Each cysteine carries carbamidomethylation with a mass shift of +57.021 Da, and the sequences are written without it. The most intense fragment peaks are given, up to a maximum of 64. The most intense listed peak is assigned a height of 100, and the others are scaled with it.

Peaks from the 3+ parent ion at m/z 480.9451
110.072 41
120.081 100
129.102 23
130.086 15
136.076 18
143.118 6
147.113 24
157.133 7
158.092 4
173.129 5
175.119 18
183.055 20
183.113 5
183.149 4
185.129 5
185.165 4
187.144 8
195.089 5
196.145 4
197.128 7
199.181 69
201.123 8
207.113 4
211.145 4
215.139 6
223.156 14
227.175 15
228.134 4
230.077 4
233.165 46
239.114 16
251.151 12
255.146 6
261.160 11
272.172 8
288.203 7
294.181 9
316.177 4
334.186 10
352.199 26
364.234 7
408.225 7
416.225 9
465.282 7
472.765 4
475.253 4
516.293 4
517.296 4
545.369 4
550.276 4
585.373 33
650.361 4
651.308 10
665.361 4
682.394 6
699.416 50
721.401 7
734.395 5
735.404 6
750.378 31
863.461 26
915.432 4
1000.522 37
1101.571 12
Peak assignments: 110.072 [H immonium]; 120.081 [F immonium]; 129.102 [y1-H2O]; 130.086 [y1-NH3]; 147.113 [y1]; 187.144 [internal IT-CO]; 197.128 [internal IT-H2O]; 199.181 [a2]; 215.139 [internal IT]; 223.156 [internal HI-CO]; 227.175 [b2]; 239.114 [internal TH]; 251.151 [internal HI]; 294.181 [y2]; 334.186 [internal ITH-H2O]; 352.199 [internal ITH]; 408.225 [y3]; 465.282 [internal IITH]; 651.308 [y5]; 750.378 [y6]; 863.461 [y7]; 1000.522 [y8]; 1101.571 [y9]
Top hit: LIITHIVNENFK - high
Formula: C67H109N17O18; Theoretical neutral mass: 1439.8136 Da; Precursor mass error: -0.1 ppm; Bond coverage: 9 of 11; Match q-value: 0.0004; Observed mass: 1439.813 Da; Order not shown by the fragments: N8-E9

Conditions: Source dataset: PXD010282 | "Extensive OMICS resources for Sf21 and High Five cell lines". Species in the dataset: Spodoptera frugiperda and Trichoplusia ni. Sample conditions: strain: Sf21; material: cells; extract: tryptic peptides, high pH reversed-phase prefractionated; method: MaxQuant Andromeda peak list, HCD FTMS. The proteins had been digested by trypsin. These are deconvoluted peaks, so an ion of higher charge, the precursor included, can appear at its 1+ m/z.